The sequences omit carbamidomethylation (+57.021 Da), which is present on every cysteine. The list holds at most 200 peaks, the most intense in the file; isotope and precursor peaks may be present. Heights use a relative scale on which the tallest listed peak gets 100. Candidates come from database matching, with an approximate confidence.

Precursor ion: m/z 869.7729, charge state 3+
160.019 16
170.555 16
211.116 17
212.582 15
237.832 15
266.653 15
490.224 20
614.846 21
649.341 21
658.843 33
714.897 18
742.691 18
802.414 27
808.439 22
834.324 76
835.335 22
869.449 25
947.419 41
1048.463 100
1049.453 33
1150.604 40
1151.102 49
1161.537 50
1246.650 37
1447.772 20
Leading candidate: AFQEVARPFVTSLITLNDDGEER (fairly confident)
Modified residues: none; Elemental formula: C114H179N31O39; Backbone bonds with an ion: 7 of 22; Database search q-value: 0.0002; Source protein: Glutamate--tRNA ligase (gltX, A0A0D8FW12); Residues: 316-338; Taxon: Ferrimicrobium acidiphilum; Measured neutral mass: 2606.297 Da; Specificity: one end was not made by the enzyme; Order not shown by the fragments: A1-R7, P8-T11, S12-L13, N17-D19, G20-R23
Fragment annotation: y4+ = 490.224, b12-NH3++ = 658.843, b13-H2O++ = 714.897, b7+ = 802.414, y7+ = 834.324, y8+ = 947.419, y9+ = 1048.463, y10+ = 1161.537, b11+ = 1246.650

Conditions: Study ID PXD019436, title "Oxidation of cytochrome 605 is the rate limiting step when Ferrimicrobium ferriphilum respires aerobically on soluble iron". The analysed material came from Ferrimicrobium acidiphilum DSM 19497. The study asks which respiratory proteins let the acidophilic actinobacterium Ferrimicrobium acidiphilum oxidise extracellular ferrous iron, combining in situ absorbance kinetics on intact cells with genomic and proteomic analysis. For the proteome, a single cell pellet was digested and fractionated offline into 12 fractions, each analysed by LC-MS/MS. Sample conditions: strain: DSM 19497; material: cells. Digestion protease: trypsin. Mass spectrometer Orbitrap Fusion, fragmentation HCD.